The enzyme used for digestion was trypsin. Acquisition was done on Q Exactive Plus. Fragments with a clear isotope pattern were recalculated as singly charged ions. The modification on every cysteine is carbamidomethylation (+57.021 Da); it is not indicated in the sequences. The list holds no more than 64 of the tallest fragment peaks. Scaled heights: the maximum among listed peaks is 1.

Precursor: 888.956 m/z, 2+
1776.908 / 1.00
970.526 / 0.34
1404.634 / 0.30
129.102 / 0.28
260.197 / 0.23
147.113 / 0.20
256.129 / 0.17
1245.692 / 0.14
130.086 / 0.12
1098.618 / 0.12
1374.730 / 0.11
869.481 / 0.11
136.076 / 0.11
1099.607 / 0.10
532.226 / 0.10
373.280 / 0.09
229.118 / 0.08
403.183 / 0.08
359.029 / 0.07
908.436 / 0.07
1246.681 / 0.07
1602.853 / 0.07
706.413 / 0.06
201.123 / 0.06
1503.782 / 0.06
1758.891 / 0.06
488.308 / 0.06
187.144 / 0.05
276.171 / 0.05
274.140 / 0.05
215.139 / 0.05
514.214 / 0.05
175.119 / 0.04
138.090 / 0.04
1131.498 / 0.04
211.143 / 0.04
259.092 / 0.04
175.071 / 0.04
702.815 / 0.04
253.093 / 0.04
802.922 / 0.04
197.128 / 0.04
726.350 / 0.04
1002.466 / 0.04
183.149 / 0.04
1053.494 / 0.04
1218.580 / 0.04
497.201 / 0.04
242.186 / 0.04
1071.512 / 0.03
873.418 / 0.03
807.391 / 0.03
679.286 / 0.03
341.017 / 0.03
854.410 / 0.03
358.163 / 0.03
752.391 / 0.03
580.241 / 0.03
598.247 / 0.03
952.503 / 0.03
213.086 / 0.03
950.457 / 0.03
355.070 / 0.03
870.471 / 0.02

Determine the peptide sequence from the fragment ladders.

Given a precursor m/z of 888.956 and a charge of 2+, the neutral mass equals 1775.897 Da.

y series, read from the C-terminus, starting from water plus a proton (19.018):
y1 147.113: +128.095 = K
y2 260.197: +113.084 = L/I
y3 373.280: +113.083 = L/I
y4 488.308: +115.028 = D
y6 706.413: +218.105 = possibly A + F (order not shown)
y7 869.481: +163.068 = Y
y8 970.526: +101.045 = T
y9 1098.618: +128.092 = K
y10 1245.692: +147.074 = F
y11 1374.730: +129.038 = E
y12 1503.782: +129.052 = E
y13 1602.853: +99.071 = V
Interval from the last y ion to the full peptide (MH+): 174.05 = maybe S + S

The b-ion series, read from the N-terminus, with a start of 1.007 (one proton):
b2 175.071: +174.064 = maybe S + S
b3 274.140: +99.069 = V
b4 403.183: +129.043 = E
b5 532.226: +129.043 = E
b6 679.286: +147.060 = F
b7 807.391: +128.105 = K
b8 908.436: +101.045 = T
b9 1071.512: +163.076 = Y
b10 1218.580: +147.068 = F
b12 1404.634: +186.054 = possibly A + D, or E + G (order not shown)
End of the b ladder to MH+ - H2O: 354.26 = a stretch that the mass alone does not identify

Given the precursor mass, the b ion at 1218.580 and the y ion at 488.308 break bonds that are 71.02 apart: A

Putting the steps together: <174.064>VEEFKTYFADLLK. This is not a full sequence. I and L are not distinguished.

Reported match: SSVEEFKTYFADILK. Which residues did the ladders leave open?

174.064 = SS (calculated 174.064)
The whole peptide comes to 1775.898 Da, against 1775.897 measured.

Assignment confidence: 99%
Fragment assignments:
1776.908: prec
970.526: y8
1404.634: b12
129.102: y1-H2O
260.197: y2
147.113: y1
256.129: b3-H2O
1245.692: y10
130.086: y1-NH3
1098.618: y9
1374.730: y11
869.481: y7
136.076: Imm-Y
532.226: b5
373.280: y3
229.118: int(VE)
403.183: b4
908.436: b8
1602.853: y13
706.413: y6
201.123: int(VE-CO)
1503.782: y12
488.308: y4
276.171: int(FK)
274.140: b3
514.214: b5-H2O
259.092: int(EE)
175.071: b2
702.815: b12^2
1053.494: b9-H2O
1218.580: b10
497.201: int(YFAD)
242.186: y2-H2O
1071.512: b9
807.391: b7
679.286: b6
358.163: int(VEE)
752.391: y12^2
952.503: y8-H2O